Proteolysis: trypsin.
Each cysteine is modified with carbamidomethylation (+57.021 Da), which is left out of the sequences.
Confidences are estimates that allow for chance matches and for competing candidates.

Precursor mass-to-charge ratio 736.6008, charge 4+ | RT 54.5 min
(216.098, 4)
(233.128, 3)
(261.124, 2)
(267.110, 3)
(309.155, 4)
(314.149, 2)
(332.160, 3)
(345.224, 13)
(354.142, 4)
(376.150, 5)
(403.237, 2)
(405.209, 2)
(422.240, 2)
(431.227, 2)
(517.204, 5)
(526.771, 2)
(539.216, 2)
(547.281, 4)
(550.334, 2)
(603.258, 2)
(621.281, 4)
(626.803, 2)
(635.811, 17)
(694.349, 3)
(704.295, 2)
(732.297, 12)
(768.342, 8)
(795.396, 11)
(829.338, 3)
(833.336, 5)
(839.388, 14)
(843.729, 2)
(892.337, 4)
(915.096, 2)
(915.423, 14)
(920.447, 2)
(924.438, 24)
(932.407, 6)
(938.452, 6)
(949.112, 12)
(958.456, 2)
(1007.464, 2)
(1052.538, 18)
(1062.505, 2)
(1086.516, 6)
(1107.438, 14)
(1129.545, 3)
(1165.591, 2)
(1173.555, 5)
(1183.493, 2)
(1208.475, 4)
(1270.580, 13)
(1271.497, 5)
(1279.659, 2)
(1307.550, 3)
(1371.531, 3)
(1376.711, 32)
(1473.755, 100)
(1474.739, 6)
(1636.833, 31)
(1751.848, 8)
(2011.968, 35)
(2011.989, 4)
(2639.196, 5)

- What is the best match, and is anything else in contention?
  1. VTSQYSHEPYDYPPNIKETFSDLGR	0.99

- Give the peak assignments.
  216.10 internal SQ
233.13 internal PY-28
261.12 internal PY
267.11 internal HE
309.16 internal PPN
345.22 y3
354.14 internal SHE
376.15 internal PYD
422.24 internal PPNI
517.20 internal YSHE
526.77 y9(2+)
547.28 y5
550.33 internal PPNIK
694.35 y6
795.40 y7
915.10 y23(3+)
924.44 y8
932.41 b8
1052.54 y9
1062.51 y18-17(2+)
1279.66 y11
1307.55 b11
1376.71 y12
1473.76 y13
1636.83 y14
1751.85 y15
2011.97 y17
2639.20 y22-17

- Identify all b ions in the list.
  b8 and b11.

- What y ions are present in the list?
  y3, y5, y6, y7, y8, y9, y11, y12, y13, y14, y15, y17 and y23.